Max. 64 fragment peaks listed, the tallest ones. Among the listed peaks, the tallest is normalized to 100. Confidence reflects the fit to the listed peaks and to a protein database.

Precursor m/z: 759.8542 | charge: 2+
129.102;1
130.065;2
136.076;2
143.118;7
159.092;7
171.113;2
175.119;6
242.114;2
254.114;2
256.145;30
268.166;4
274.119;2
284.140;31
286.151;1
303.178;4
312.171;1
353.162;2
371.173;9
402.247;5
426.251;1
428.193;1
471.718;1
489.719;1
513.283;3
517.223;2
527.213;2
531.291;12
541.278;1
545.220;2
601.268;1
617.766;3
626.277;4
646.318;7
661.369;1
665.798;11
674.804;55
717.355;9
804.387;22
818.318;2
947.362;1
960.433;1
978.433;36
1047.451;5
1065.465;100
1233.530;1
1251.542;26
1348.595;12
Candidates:
1. GLPWSC[Propionamide]SADEVQR 90%
Chemical formula: C64H99N19O22S
Calculated mass: 1517.6933 Da
Matched intensity: 95%
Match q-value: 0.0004
Source protein: Heterogeneous nuclear ribonucleoprotein H (HNRNPH1, P31943)
Protein positions: 17-29
Species: Homo sapiens
Order taken from the database: G1-L2
What each peak is: {"1065.465": "y9", "674.804": "y11²⁺", "978.433": "y8", "284.140": "internal-PW", "256.145": "internal-PW-CO", "1251.542": "y10", "804.387": "y7", "1348.595": "y11", "531.291": "y4", "665.798": "y11-H2O²⁺", "371.173": "internal-PWS", "717.355": "y6", "646.318": "y5", "159.092": "immonium W", "143.118": "a2", "175.119": "y1", "402.247": "y3", "1047.451": "y9-H2O", "626.277": "y10²⁺", "303.178": "y2", "268.166": "b3", "513.283": "y4-H2O", "617.766": "y10-NH3²⁺", "353.162": "internal-PWS-H2O", "171.113": "b2", "274.119": "internal-WS", "545.220": "internal-PWSC[Propionamide]", "1233.530": "y10-H2O", "286.151": "y2-NH3", "489.719": "y8²⁺", "541.278": "b5"}

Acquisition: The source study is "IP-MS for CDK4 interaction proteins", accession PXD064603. Taxonomy: Homo sapiens. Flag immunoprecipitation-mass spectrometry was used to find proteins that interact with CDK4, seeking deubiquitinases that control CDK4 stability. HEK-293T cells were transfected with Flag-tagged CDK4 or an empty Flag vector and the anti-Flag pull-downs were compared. HEK-293T cells transfected with Flag-CDK4 or Flag empty vector for 48 h, NP-40 lysis, Flag M2-agarose immunoprecipitation, SDS-PAGE, in-gel digestion; Orbitrap Fusion Lumos LC-MS/MS. Sample details: strain: HEK-293T; material: cells; genotype: Flag empty vector; treatment: anti-Flag immunoprecipitation; time: 48 h after transfection; extract: Flag M2-agarose pull-down, SDS-PAGE. Proteolysis was carried out with trypsin. Peptides were fragmented with HCD and the spectra were recorded on Orbitrap Fusion Lumos.